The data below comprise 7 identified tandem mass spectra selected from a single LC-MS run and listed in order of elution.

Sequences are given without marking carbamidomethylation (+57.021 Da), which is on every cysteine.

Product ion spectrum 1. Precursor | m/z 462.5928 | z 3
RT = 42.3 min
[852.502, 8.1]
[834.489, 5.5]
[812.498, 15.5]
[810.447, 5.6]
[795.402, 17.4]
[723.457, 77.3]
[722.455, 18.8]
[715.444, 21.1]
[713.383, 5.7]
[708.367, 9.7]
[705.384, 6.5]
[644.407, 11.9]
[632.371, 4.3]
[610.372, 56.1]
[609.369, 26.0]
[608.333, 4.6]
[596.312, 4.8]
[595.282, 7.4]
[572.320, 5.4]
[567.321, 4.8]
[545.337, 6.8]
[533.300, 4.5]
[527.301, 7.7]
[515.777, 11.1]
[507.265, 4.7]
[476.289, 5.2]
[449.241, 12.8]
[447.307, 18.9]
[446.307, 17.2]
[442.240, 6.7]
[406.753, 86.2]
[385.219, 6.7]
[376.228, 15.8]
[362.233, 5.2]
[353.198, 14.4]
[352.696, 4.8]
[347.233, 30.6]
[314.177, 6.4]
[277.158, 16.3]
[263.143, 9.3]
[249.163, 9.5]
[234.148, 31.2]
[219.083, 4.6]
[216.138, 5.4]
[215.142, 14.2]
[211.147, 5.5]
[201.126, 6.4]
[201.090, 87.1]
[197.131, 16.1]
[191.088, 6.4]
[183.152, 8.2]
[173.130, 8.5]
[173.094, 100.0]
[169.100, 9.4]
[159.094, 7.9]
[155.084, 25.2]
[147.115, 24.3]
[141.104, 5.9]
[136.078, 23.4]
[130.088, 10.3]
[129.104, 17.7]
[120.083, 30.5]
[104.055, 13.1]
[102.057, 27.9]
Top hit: EIIFNHVTEGVK
Conf.: 90%
Modified residues: none | Precursor mass error: +15.5 ppm | Bond coverage: 7 of 11
Peak assignments:
- a1, 102.06
- immonium F, 120.08
- y1-H2O, 129.10
- y1-NH3, 130.09
- y1, 147.12
- a2, 215.14
- y7 2+, 385.22
- y8 2+, 442.24
- y9-NH3 2+, 507.27
- y9 2+, 515.78
- y5, 533.30
- y10 2+, 572.32
- y6, 632.37
Probable second peptide in the scan: AEIYVLSK, 2+, precursor 461.77. Ions: b2 201.09, y2 234.15, b3 314.18, y3 347.23, y4 446.31, y5 609.37, y6 722.46

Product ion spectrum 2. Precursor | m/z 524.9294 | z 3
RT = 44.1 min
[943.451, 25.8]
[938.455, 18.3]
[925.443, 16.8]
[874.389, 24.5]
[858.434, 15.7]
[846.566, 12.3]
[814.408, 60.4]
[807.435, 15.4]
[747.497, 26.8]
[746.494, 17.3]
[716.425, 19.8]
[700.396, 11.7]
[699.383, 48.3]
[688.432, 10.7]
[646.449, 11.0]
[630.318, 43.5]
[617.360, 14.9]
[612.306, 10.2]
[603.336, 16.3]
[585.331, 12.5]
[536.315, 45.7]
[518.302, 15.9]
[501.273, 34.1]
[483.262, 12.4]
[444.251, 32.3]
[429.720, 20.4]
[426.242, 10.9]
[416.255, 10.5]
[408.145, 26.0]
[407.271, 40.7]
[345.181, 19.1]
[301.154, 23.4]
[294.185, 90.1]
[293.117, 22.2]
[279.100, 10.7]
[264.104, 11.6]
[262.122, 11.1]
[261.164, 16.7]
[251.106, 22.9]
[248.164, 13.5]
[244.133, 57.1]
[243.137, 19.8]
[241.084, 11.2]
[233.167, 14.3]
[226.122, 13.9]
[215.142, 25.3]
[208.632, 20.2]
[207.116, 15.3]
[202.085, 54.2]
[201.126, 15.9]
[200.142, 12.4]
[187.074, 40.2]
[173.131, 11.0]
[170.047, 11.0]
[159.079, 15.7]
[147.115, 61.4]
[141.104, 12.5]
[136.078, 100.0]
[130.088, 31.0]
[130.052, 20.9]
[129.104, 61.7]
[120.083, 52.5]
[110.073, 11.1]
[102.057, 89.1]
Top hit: KDTVGEEDYEIFK
Conf.: 90%
Modified residues: none | Precursor mass error: +19.6 ppm | Bond coverage: 11 of 12
Peak assignments:
- immonium E, 102.06
- immonium F, 120.08
- y1-H2O, 129.10
- y1-NH3, 130.09
- immonium Y, 136.08
- y1, 147.12
- internal GE-CO, 159.08
- internal TV-CO, 173.13
- internal GE, 187.07
- internal TV, 201.13
- internal EI-CO, 215.14
- b2-H2O, 226.12
- internal IF-CO, 233.17
- internal EI, 243.14
- b2, 244.13
- internal DY-CO, 251.11
- internal IF, 261.16
- internal DY, 279.10
- internal YE, 293.12
- y2, 294.19
- b3, 345.18
- y3, 407.27
- internal EDY, 408.15
- a4, 416.26
- b4-H2O, 426.24
- b4, 444.25
- b5-H2O, 483.26
- b5, 501.27
- y4-H2O, 518.30
- y4, 536.32
- b6-H2O, 612.31
- b6, 630.32
- y5, 699.38
- y6, 814.41
- b8, 874.39
- y7-H2O, 925.44
- y7, 943.45

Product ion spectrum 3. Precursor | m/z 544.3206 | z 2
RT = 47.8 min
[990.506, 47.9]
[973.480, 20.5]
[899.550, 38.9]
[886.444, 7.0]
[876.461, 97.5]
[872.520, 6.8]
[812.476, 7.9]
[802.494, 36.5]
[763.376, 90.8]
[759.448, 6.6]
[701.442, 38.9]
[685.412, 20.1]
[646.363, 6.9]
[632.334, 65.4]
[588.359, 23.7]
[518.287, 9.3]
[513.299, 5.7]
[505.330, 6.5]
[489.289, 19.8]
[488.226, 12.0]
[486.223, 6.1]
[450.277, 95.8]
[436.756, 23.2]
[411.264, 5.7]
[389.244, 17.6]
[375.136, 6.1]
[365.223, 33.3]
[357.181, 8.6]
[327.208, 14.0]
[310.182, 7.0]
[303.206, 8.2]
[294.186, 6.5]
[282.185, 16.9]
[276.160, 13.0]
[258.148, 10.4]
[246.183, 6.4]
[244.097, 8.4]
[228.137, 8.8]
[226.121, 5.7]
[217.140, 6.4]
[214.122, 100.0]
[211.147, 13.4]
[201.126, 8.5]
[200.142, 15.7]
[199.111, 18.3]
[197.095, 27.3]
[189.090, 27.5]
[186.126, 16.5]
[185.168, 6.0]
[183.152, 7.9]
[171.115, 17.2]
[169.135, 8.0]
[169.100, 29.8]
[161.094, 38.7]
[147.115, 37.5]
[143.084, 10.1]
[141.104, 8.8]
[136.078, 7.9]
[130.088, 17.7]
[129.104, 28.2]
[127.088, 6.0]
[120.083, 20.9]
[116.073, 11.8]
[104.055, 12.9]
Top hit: TSPTIVWGVK
Conf.: 99%
Modified residues: none | Precursor mass error: +17.7 ppm | Bond coverage: 8 of 9
Peak assignments:
- y1-H2O, 129.10
- y1-NH3, 130.09
- y1, 147.12
- a2, 161.09
- b2, 189.09
- y2, 246.18
- a3, 258.15
- y3, 303.21
- internal PTIV, 411.26
- y8 2+, 450.28
- y4, 489.29
- y5, 588.36
- y6, 701.44
- y7, 802.49
- y8, 899.55
Probable second peptide in the scan: VNLMNELEK, 2+, precursor 545.29. Ions: b2 214.12, y2 276.16, b3 327.21, y3 389.24, y4 518.29, y5 632.33, y6 763.38, y7 876.46, y8 990.51

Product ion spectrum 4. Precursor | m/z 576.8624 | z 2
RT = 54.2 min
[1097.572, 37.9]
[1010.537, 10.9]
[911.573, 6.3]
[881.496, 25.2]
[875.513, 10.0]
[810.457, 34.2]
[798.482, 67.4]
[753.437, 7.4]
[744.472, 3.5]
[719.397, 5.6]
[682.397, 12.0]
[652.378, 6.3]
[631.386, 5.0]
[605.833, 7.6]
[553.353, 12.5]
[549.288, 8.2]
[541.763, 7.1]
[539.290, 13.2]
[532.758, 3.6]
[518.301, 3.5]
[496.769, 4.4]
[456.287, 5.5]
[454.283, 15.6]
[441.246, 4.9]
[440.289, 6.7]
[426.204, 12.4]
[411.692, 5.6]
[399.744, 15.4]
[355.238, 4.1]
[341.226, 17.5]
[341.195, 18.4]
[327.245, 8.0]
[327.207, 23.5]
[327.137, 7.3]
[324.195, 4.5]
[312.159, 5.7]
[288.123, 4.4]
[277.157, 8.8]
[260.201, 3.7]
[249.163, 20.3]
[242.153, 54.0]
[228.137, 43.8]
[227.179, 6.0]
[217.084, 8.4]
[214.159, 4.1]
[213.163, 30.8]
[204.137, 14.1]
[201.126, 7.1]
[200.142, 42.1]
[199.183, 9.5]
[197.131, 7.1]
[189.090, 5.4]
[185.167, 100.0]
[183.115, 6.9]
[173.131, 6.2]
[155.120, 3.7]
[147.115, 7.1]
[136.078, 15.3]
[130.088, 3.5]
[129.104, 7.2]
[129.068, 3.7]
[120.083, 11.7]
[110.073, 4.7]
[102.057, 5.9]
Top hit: AGLLPNDVILK
Conf.: 99%
Modified residues: none | Precursor mass error: +16.3 ppm | Bond coverage: 5 of 10
Peak assignments:
- b2, 129.07
- y1-H2O, 129.10
- y1-NH3, 130.09
- y1, 147.12
- a3, 214.16
- b3, 242.15
- y2, 260.20
- internal PND, 327.14
- a4, 327.25
- b4, 355.24
- y7 2+, 399.74
- internal PNDV, 426.20
- y8 2+, 456.29
- internal PNDVI, 539.29
- internal PNDVIL, 652.38
- y7, 798.48
- b9-H2O, 875.51
- y8, 911.57

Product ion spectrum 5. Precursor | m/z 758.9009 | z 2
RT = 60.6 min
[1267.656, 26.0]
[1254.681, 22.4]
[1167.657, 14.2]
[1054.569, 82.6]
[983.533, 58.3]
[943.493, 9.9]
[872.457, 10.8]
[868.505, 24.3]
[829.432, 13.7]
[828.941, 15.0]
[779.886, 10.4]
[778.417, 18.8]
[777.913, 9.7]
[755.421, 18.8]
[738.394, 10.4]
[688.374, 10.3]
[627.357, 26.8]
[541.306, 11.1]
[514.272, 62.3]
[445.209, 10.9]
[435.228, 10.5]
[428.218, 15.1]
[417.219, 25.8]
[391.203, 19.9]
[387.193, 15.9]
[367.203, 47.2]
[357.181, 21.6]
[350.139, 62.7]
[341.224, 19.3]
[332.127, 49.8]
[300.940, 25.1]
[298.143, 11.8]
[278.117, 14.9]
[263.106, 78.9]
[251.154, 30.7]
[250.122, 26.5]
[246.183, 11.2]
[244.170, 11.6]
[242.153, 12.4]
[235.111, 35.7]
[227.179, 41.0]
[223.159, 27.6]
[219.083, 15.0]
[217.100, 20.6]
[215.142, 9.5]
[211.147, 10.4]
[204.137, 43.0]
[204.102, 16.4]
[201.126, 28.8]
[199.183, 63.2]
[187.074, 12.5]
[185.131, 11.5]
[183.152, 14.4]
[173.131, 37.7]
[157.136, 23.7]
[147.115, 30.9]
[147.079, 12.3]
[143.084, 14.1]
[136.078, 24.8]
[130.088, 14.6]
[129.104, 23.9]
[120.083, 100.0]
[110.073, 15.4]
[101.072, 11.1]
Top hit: FDSLADLQIFYGK
Conf.: 99%
Modified residues: none | Precursor mass error: +17.3 ppm | Bond coverage: 11 of 12
Peak assignments:
- immonium Q, 101.07
- immonium F, 120.08
- y1-H2O, 129.10
- y1-NH3, 130.09
- immonium Y, 136.08
- y1, 147.12
- internal LA-CO, 157.14
- internal SL-CO, 173.13
- internal LA, 185.13
- internal AD, 187.07
- internal SL, 201.13
- y2, 204.14
- a2, 235.11
- internal LQ, 242.15
- b2, 263.11
- b3-H2O, 332.13
- b3, 350.14
- internal DLQ, 357.18
- y3, 367.20
- internal DSLA, 387.19
- internal ADLQ, 428.22
- y4, 514.27
- y5, 627.36
- y6-NH3, 738.39
- y6, 755.42
- y7, 868.51
- y8, 983.53
- y9, 1054.57
- y10, 1167.66
- y11, 1254.68

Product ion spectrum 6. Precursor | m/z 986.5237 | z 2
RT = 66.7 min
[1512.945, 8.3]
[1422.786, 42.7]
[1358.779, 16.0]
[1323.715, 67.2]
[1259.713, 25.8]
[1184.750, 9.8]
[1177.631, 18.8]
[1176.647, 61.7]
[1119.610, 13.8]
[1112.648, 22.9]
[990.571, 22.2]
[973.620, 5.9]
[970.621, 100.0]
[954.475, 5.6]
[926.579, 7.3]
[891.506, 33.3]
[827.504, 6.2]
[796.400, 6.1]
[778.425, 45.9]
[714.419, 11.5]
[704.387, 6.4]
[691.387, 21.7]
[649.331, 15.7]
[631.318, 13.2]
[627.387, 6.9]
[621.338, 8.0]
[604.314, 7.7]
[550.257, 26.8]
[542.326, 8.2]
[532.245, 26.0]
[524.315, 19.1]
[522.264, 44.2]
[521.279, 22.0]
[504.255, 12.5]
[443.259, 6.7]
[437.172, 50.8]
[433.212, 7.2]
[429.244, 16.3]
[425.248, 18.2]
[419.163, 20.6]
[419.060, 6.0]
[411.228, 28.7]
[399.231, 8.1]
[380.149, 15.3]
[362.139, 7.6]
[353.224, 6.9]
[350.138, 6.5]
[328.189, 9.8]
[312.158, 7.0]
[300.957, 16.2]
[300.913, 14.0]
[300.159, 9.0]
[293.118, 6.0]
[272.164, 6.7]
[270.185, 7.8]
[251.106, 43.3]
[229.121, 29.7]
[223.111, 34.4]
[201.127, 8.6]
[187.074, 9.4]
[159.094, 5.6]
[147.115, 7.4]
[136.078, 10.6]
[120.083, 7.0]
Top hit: SYEGIVFGEVISGINM[Oxidation]LK
Conf.: 99%
Modified residues: oxidation on M16 | Precursor mass error: +15.5 ppm | Bond coverage: 13 of 17
Peak assignments:
- immonium F, 120.08
- immonium Y, 136.08
- y1, 147.12
- internal EG, 187.07
- internal IS, 201.13
- a2, 223.11
- internal EV, 229.12
- b2, 251.11
- internal GIV, 270.19
- internal YE, 293.12
- internal EGI, 300.16
- internal YEG, 350.14
- b3-H2O, 362.14
- b3, 380.15
- internal EGIV, 399.23
- b4-H2O, 419.16
- internal VFGE, 433.21
- b4, 437.17
- y4-NH3, 504.26
- y4, 521.28
- a5, 522.26
- b5-H2O, 532.25
- b5, 550.26
- y6-CH4SO, 627.39
- b6-H2O, 631.32
- b6, 649.33
- y6, 691.39
- y7-CH4SO, 714.42
- y7, 778.43
- b7, 796.40
- y8-CH4SO, 827.50
- y8, 891.51
- y9-CH4SO, 926.58
- y9, 990.57
- y11-CH4SO, 1112.65
- y10, 1119.61
- y11, 1176.65
- y12-CH4SO, 1259.71
- y12, 1323.72
- y13-CH4SO, 1358.78
- y13, 1422.79

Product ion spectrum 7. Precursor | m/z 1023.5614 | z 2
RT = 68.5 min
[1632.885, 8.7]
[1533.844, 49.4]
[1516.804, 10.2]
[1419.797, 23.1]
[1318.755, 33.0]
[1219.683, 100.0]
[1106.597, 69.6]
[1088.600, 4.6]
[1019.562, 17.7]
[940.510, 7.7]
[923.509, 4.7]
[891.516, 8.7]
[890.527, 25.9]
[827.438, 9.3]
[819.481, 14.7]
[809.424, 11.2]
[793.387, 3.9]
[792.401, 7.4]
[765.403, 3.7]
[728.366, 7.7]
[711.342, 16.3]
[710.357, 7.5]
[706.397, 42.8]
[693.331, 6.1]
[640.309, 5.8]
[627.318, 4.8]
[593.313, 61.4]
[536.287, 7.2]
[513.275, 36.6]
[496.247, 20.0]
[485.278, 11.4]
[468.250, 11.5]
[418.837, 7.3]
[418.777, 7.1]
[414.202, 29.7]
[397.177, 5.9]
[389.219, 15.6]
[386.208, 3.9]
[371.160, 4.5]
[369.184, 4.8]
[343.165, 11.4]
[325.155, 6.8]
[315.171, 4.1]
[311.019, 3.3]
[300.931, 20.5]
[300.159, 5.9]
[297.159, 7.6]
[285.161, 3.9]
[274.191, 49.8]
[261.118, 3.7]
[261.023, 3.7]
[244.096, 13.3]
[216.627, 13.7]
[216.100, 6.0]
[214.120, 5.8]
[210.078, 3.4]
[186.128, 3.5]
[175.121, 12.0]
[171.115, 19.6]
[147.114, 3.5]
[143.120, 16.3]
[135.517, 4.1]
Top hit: AVENVNTVISEAILGFDVR
Conf.: 99%
Modified residues: none | Precursor mass error: +14.1 ppm | Bond coverage: 17 of 18
Peak assignments:
- a2, 143.12
- b2, 171.12
- y1, 175.12
- internal NV-CO, 186.13
- internal NV, 214.12
- internal NT, 216.10
- internal EN, 244.10
- y2, 274.19
- internal VNT-H2O, 297.16
- b3, 300.16
- internal VNT, 315.17
- internal VEN-H2O, 325.16
- internal VEN, 343.17
- a4, 386.21
- y3, 389.22
- b4-NH3, 397.18
- b4, 414.20
- a5, 485.28
- b5-NH3, 496.25
- b5, 513.28
- y4, 536.29
- y5, 593.31
- b6, 627.32
- y6, 706.40
- b7-H2O, 710.36
- b7-NH3, 711.34
- b7, 728.37
- b8-H2O, 809.42
- y7, 819.48
- b8, 827.44
- y8, 890.53
- b9, 940.51
- y9, 1019.56
- y10-H2O, 1088.60
- y10, 1106.60
- y11, 1219.68
- y12, 1318.76
- y13, 1419.80
- y14-NH3, 1516.80
- y14, 1533.84

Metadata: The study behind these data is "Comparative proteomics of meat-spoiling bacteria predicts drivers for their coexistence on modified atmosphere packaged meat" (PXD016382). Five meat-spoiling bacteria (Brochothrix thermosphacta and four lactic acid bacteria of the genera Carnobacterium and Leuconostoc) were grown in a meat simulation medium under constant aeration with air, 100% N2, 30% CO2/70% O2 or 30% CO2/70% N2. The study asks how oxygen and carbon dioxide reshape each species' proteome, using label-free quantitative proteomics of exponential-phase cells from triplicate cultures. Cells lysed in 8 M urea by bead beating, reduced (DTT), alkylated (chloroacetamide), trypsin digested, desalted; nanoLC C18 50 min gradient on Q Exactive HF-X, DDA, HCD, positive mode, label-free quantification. Proteolysis: trypsin. Fragmentation was carried out by HCD, with Q Exactive HF-X as the instrument.